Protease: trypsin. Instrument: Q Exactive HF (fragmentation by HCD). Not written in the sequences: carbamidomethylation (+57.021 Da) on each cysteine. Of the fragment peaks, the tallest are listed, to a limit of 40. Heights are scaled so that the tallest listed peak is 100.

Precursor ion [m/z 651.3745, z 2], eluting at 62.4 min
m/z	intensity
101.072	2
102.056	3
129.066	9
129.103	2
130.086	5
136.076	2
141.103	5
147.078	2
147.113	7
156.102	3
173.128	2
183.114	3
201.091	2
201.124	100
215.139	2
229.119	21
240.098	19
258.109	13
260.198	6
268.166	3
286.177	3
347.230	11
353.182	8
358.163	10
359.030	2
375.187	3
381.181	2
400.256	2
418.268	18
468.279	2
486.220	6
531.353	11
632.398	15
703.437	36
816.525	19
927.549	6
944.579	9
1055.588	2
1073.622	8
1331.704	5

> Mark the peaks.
{"y1": 147.113, "y2": 260.198, "y3": 347.230, "y4": 418.268, "y5": 531.353, "y6": 632.398, "y7": 703.437, "y8": 816.525, "y9": 944.579, "y10": 1073.622, "b2": 229.119, "b3": 358.163, "b4": 486.220, "y1-H2O": 129.103, "y1-NH3": 130.086, "y4-H2O": 400.256, "y9-NH3": 927.549, "a2": 201.124, "internal TI": 215.139, "internal EQ-H2O": 240.098, "internal EQ": 258.109, "internal LAT-H2O": 268.166, "internal LAT": 286.177, "imm. Q": 101.072, "imm. E": 102.056}

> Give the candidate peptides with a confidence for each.
DIEQLATIASLK 0.90

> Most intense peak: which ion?
The peak at m/z 201.124 belongs to a2, i.e. the first 2 residues (DI), charge 1+, minus CO.